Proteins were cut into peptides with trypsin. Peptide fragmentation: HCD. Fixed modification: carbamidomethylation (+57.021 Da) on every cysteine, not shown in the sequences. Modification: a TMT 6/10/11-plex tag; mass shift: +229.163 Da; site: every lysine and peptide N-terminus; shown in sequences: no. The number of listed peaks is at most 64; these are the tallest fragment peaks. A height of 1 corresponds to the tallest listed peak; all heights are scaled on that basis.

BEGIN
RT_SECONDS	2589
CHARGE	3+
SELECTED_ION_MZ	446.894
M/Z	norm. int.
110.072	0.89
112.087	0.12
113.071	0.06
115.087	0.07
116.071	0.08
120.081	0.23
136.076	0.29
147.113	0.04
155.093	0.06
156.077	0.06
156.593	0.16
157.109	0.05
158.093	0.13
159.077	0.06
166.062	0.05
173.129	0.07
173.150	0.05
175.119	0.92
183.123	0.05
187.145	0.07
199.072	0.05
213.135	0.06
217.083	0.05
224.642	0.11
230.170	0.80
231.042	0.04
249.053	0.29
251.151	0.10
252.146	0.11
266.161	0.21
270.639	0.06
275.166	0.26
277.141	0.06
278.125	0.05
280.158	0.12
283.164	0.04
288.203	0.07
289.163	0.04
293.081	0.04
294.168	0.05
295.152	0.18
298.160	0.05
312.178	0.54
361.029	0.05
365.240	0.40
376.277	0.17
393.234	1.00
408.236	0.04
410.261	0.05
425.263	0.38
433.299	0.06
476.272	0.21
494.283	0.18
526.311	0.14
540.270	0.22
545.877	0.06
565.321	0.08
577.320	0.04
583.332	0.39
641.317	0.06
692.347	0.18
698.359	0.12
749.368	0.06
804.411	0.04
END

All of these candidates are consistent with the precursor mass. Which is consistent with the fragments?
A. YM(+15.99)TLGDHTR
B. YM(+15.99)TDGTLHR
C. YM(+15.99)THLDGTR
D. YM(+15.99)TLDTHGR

Candidate B. A count of matched b and y ions gives 5 for A, 11 for B, 5 for C and 5 for D.

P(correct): 0.99
Explained peaks: b1 (393.234) | y1 (175.119) | H immonium (110.072) | intact tag (230.170) | y2 (312.178) | a1 (365.240) | y5 (583.332) | y3 (425.263) | Y immonium (136.076) | b2 (540.270) | b2-CH4SO (476.272) | y2-NH3 (295.152) | b4-CH4SO (692.347) | y2²⁺ (156.593) | y4 (526.311) | y1-NH3 (158.093) | y6 (698.359) | R-NH3 immonium (112.087) | LH internal (251.151) | y5-H2O (565.321) | b3 (641.317) | b5-CH4SO (749.368) | GT internal (159.077) | y3²⁺ (213.135) | TD-H2O internal (199.072) | y2-H2O (294.168) | y1-H2O (157.109) | TD internal (217.083) | y3-NH3 (408.236) | y5-H2O²⁺ (283.164) | b3-CH4SO (577.320)